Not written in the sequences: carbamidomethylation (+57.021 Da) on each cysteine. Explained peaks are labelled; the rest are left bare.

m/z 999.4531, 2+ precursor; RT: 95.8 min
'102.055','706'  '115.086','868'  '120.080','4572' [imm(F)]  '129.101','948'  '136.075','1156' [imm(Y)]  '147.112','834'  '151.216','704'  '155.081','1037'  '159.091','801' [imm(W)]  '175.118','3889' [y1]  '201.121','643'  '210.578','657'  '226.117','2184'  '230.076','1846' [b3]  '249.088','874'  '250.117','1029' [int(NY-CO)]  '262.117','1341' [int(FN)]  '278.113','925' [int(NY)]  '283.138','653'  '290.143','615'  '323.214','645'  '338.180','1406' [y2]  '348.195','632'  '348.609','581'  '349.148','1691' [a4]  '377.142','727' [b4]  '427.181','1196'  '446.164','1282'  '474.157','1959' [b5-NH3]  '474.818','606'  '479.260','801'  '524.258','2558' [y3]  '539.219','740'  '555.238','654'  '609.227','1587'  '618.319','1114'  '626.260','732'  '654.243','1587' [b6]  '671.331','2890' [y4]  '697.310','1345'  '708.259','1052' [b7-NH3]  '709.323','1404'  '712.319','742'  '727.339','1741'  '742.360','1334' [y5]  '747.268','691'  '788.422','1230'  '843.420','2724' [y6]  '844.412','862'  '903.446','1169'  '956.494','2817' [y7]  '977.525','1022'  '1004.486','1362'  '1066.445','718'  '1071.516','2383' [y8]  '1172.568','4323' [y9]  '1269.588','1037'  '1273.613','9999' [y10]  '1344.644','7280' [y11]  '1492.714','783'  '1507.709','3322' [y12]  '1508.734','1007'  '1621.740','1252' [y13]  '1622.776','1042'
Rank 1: DGGFNYATTDLTAFWYR, probability 99%
Elemental formula: C93H124N22O28
Calculated monoisotopic mass: 1996.8955 Da
Matched intensity: 63%
Backbone bonds with an ion: 14 of 16
Species: Marchantia polymorpha
Neutral mass: 1996.892 Da
Order taken from the database: D1-G3

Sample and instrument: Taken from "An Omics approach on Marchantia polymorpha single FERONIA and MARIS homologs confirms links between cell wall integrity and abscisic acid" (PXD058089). The sample was taken from Marchantia polymorpha. Sample conditions: run type: fraction series; material: thallus with rhizoids; pooled conditions: Tak-1, Tak-2, Mpfer-1, Mpmri-1; extract: strong cation exchange fractionation; fraction: SCX fraction 6. The digest was prepared with trypsin. The peptide ions were fragmented by HCD; the mass spectrometer was Q Exactive Plus.